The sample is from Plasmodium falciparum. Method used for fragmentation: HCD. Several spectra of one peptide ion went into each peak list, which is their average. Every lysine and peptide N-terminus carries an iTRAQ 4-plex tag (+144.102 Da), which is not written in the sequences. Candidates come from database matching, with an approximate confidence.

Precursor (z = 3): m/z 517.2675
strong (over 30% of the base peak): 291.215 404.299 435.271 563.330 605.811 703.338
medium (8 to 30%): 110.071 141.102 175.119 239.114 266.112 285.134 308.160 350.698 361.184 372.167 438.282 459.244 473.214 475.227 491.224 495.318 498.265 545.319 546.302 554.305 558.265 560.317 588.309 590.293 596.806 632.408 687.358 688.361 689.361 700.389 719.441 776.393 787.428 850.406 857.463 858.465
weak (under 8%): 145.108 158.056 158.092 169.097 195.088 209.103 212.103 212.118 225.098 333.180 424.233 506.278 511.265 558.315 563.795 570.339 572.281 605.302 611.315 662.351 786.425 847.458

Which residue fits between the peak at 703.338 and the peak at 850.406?
Gap: 147.068 | Match: phenylalanine (F) | Residue mass: 147.068

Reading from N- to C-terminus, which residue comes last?
Arginine, i.e. R.

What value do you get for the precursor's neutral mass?
Result 1548.781 Da; calc: (m/z − 1.00728) × 3.

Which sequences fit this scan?
TDNLDFHQFLR, secure

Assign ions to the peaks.
immonium H	110.07
intact tag	145.11
y1-NH3	158.09
y1	175.12
int(FH)	285.13
y5²⁺	350.70
b2	361.18
y6²⁺	424.23
y3	435.27
b3	475.23
precursor-H2O³⁺	511.27
y4-H2O	545.32
y4-NH3	546.30
b8²⁺	558.27
a4	560.32
y4	563.33
b4	588.31
y5	700.39
b5	703.34
y6	847.46
b6	850.41